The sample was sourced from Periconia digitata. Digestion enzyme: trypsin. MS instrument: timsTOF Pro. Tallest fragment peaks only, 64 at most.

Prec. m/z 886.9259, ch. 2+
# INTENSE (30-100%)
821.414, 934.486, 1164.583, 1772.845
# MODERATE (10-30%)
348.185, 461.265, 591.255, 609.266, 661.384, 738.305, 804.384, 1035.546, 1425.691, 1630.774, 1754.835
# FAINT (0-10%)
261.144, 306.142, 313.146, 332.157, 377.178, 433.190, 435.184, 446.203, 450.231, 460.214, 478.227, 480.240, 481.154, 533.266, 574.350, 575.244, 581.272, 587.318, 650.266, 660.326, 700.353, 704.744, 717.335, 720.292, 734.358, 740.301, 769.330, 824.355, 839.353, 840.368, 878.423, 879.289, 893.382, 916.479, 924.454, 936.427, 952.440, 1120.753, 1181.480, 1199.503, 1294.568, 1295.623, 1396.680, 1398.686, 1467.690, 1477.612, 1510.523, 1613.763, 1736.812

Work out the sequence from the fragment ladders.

Precursor m/z = 886.9259, charge = 2+, neutral mass = 1771.837 Da.

The y series is read from the C-terminus and starts from water plus a proton (19.018):
y(n) 348.185: +329.167 = a gap, not read here
y(n) 461.265: +113.080 = L/I
y(n) 574.350: +113.085 = L/I
y(n) 661.384: +87.034 = S
y(n) 821.414: +160.030 = C(+57.02)
y(n) 934.486: +113.072 = L/I
y(n) 1035.546: +101.060 = T
y(n) 1164.583: +129.037 = E
y(n) 1295.623: +131.040 = M
y(n) 1396.680: +101.057 = T
y(n) 1630.774: +234.094 = tentatively A + Y, or F + S, or H + P, order unknown
Step from the final y ion to the whole peptide (MH+): 142.07 = possibly A + A

b ladder as read from the N-terminus, with a proton (1.007) as the base:
b(n) 306.142: +305.135 = a gap, not read here
b(n) 377.178: +71.036 = A
b(n) 478.227: +101.049 = T
b(n) 609.266: +131.039 = M
b(n) 738.305: +129.039 = E
b(n) 839.353: +101.048 = T
b(n) 952.440: +113.087 = L/I
b(n) 1199.503: +247.063 = tentatively C(+57.02) + S, order unknown

b 306.142 plus y 1630.774 differs from the neutral mass plus two protons by 163.06 = Y

Together the steps give <142.07>YATMETLC(cam)SLL<329.167>, with each open stretch written as its mass. L = Leu or Ile.

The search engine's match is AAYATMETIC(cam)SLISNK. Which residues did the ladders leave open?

AA accounts for the 142.07 gap (calc. 142.074).
SNK accounts for the 329.167 gap (calc. 329.170).
The peptide's calculated mass is 1771.848 Da.

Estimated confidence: 99%
Assignments:
306.142,b3
348.185,y3
377.178,b4
450.231,a5
460.214,b5-H2O
461.265,y4
478.227,b5
574.350,y5
581.272,a6
591.255,b6-H2O
609.266,b6
661.384,y6
720.292,b7-H2O
734.358,y13^2
738.305,b7
804.384,y7-NH3
821.414,y7
839.353,b8
878.423,prec-NH3^2
916.479,y8-H2O
934.486,y8
952.440,b9
1035.546,y9
1164.583,y10
1181.480,b11-H2O
1199.503,b11
1294.568,b12-H2O
1295.623,y11
1396.680,y12
1467.690,y13
1613.763,y14-NH3
1630.774,y14
1772.845,prec